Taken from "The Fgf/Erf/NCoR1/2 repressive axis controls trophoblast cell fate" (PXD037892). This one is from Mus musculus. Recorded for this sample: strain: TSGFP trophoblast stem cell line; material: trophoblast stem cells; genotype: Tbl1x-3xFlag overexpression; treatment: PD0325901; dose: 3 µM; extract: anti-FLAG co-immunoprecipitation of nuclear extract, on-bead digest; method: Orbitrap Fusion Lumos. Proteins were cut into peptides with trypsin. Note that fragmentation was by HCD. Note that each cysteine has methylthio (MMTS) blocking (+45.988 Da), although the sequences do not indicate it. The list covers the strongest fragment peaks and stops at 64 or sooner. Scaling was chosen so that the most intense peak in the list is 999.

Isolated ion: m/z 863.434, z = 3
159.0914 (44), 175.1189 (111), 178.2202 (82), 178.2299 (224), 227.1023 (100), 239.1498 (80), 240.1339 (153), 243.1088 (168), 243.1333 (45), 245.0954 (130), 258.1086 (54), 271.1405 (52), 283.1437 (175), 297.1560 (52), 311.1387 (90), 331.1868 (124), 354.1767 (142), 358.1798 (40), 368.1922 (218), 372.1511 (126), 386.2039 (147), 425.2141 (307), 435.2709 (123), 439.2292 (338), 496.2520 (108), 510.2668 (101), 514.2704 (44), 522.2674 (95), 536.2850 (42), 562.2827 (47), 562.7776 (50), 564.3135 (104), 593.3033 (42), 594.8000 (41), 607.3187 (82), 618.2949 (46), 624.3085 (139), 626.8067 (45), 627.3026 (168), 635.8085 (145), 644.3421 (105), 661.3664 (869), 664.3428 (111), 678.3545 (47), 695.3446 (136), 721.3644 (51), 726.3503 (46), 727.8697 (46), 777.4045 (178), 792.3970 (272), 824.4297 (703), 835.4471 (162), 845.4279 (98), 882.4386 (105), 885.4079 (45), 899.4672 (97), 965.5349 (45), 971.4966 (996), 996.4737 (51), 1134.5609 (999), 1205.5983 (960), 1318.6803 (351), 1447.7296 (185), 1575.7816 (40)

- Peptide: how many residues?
  21 residues.

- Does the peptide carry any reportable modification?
  Affirmative: oxidation on M5.

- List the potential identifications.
  QKEPM[Oxidation]IGVNQELAYFYPELFR (90%); else QKEP[Oxidation]MIGVNQELAYFYPELFR (5%)
The fragments leave the site open.

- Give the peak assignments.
  m/z 175.1189: y1
m/z 227.1023: int EP
m/z 239.1498: b2-18
m/z 240.1339: b2-17
m/z 243.1088: int NQ
m/z 243.1333: int EL
m/z 245.0954: int PM[Oxidation]
m/z 258.1086: int QE
m/z 271.1405: int GVN
m/z 283.1437: int YF-28
m/z 311.1387: int YF
m/z 331.1868: y5^2
m/z 358.1798: int PM[Oxidation]I
m/z 368.1922: b3-18
m/z 372.1511: int NQE
m/z 386.2039: b3
m/z 435.2709: y3
m/z 514.2704: int PM[Oxidation]IGV
m/z 562.2827: b10-18^2
m/z 562.7776: b10-17^2
m/z 564.3135: y4
m/z 626.8067: b11-18^2
m/z 635.8085: b11^2
m/z 644.3421: y5-17
m/z 661.3664: y5
m/z 726.3503: b6-17
m/z 727.8697: b13^2
m/z 824.4297: y6
m/z 882.4386: b8-17
m/z 899.4672: b8
m/z 971.4966: y7
m/z 996.4737: b9-17
m/z 1134.5609: y8
m/z 1205.5983: y9
m/z 1318.6803: y10
m/z 1447.7296: y11
m/z 1575.7816: y12